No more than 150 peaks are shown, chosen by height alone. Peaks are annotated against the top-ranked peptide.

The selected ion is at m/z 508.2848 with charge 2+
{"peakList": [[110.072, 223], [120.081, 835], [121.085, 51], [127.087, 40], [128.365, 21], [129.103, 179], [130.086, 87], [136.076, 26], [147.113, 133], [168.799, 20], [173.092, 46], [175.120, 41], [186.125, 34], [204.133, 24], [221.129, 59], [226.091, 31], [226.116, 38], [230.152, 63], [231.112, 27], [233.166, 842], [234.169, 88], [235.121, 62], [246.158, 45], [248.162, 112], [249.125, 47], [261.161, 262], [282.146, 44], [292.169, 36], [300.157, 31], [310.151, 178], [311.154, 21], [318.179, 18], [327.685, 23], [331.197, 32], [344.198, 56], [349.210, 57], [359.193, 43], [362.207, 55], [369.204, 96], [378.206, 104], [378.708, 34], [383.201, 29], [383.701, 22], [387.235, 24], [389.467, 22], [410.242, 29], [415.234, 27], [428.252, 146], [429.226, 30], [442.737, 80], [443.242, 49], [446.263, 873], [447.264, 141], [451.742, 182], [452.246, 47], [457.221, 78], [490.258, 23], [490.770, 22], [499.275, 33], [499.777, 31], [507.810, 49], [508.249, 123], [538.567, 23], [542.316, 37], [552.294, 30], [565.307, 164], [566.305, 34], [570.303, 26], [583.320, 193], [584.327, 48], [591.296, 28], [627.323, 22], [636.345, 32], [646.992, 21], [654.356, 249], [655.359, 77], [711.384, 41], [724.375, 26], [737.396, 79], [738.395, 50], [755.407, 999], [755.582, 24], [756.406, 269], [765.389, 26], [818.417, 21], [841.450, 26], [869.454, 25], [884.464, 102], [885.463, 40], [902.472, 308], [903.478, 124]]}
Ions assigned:
- y7, 755.407
- y4, 446.263
- a2, 233.166
- immonium F, 120.081
- y8, 902.472
- y7 iso1, 756.406
- b2, 261.161
- y6, 654.356
- immonium H, 110.072
- y5, 583.320
- y8 2+, 451.742
- y1-H2O, 129.103
- TAH internal, 310.151
- y5-H2O, 565.307
- y4-H2O, 428.252
- y4 iso1, 447.264
- y1, 147.113
- y8 iso1, 903.478
- y2, 248.162
- y7 2+, 378.206
- y8-H2O, 884.464
- y7-H2O 2+, 369.204
- a2 iso1, 234.169
- y1-NH3, 130.086
- y8-H2O 2+, 442.737
- y7-H2O, 737.396
- FTAH internal, 457.221
- y6 iso1, 655.359
- y2-H2O, 230.152
- HP internal, 235.121
- FT-CO internal, 221.129
- y3, 349.210
- b3-H2O, 344.198
- b3, 362.207
- immonium F iso1, 121.085
- y7-H2O iso1, 738.395
- y8-H2O 2+ iso1, 443.242
- y5 iso1, 584.327
- y8 2+ iso1, 452.246
- FT internal, 249.125
- TA internal, 173.092
- PTT-H2O internal, 282.146
- y8-H2O iso1, 885.463
- y5 2+, 292.169
- y7 2+ iso1, 378.708
- p-H2O 2+, 499.275
- y3-H2O, 331.197
- y6-H2O, 636.345
- PTT internal, 300.157
- p-H2O 2+ iso1, 499.777
- b5-H2O, 552.294
- FT-H2O internal, 231.112
- b4-H2O, 415.234
- b5, 570.303
- b8, 869.454
- y6 2+, 327.685
- TAH internal iso1, 311.154
Match: LFTAHPTTK
Probability: 0.99
Mods: none
Elemental formula: C47H74N12O13
Monoisotopic mass: 1014.5498 Da
Intensity explained: 89%
Cleavages seen: 8 of 8
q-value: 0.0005
Protein match: Hemoglobin subunit alpha-1-like (LOC110089136, A0ABM5F137)
Species: Pogona vitticeps
Observed mass: 1014.555 Da

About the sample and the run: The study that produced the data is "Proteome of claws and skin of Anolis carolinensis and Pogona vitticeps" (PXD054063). The study's record names Anolis carolinensis and Pogona vitticeps. Sample conditions: material: back skin. Proteolysis: trypsin. The fragmentation method was HCD, and the measurements were made on Orbitrap Exploris 480.